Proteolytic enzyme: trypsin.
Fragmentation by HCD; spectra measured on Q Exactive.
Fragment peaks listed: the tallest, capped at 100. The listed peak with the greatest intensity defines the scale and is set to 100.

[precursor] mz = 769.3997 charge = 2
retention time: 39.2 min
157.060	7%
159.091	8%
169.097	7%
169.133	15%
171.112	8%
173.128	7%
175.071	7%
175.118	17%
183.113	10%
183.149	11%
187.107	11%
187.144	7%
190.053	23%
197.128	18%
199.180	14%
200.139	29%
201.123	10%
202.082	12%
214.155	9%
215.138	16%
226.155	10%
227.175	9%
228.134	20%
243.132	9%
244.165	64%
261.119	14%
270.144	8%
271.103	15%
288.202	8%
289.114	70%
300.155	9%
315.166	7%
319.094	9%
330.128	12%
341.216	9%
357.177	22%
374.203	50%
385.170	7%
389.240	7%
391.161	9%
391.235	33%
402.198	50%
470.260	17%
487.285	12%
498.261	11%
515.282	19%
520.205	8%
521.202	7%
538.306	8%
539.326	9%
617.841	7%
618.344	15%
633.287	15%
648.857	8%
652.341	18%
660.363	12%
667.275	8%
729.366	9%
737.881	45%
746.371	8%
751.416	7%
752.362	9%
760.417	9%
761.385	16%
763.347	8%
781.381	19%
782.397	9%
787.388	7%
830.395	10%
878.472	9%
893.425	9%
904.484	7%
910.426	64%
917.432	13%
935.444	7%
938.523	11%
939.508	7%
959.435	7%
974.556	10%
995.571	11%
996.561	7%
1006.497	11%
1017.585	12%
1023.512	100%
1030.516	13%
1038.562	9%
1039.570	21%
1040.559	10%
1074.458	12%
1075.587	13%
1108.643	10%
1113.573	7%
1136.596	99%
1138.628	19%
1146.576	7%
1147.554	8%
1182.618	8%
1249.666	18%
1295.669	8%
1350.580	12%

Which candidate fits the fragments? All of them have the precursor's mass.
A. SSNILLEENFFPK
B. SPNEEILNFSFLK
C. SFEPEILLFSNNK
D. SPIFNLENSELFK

Answer A: SSNILLEENFFPK. Count of matched b and y ions: 14 for A, 0 for B, 1 for C and 0 for D.

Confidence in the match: 99%
Peaks accounted for:
  157.060 b2-H2O
  175.071 b2
  199.180 int. IL-CO
  200.139 int. NI-CO
  202.082 int. SN
  215.138 int. LE-CO
  226.155 y2-H2O
  227.175 int. IL
  228.134 int. NI
  243.132 int. LE
  244.165 y2
  261.119 a3
  271.103 b3-H2O
  289.114 b3
  315.166 int. SNI
  341.216 int. NIL
  374.203 y3-NH3
  385.170 b4-NH3
  391.161 int. ENF
  391.235 y3
  402.198 b4
  487.285 a5
  498.261 b5-NH3
  515.282 b5
  520.205 int. EENF
  538.306 y4
  652.341 y5
  781.381 y6
  910.426 y7
  1006.497 y8-NH3
  1023.512 y8
  1136.596 y9
  1147.554 b10
  1249.666 y10